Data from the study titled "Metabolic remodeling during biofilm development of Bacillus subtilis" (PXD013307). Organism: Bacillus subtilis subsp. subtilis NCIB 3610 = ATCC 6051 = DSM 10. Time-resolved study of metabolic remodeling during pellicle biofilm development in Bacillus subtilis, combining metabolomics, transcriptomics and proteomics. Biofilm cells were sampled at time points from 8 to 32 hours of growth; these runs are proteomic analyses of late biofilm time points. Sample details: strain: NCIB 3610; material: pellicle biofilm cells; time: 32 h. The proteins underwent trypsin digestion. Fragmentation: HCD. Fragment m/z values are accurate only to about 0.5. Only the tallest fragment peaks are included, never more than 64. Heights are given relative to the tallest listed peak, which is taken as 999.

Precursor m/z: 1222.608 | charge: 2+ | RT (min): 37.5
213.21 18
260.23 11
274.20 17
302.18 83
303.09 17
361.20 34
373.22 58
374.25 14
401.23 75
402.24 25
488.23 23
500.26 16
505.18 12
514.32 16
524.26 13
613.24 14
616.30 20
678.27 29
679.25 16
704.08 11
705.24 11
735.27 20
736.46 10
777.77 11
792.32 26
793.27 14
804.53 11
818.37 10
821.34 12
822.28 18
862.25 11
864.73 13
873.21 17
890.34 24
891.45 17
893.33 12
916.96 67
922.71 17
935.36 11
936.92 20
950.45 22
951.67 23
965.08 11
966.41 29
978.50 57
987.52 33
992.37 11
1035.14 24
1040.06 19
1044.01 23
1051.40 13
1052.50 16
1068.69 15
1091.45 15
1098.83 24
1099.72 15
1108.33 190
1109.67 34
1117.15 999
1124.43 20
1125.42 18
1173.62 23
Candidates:
- VIPGFVSQGGC[Carbamidomethyl]PHGTGTGGPGYTIK - 0.99
Elemental formula: C108H166N30O33S; Protein match: Peptidyl-prolyl cis-trans isomerase B (ppiB, P35137); Residues: 47-71; Organism: Bacillus subtilis; Observed mass: 2443.201 Da; Residues whose order the peaks leave open: V1-F5, V6-H13, G14-T15, G16-T17, P20-Y22, T23-K25
Explained peaks:
1108.33  y12
361.20  y3
678.27  y6
966.41  y20++
792.32  y8
950.45  y10
679.25  y6 isotope
793.27  y8 isotope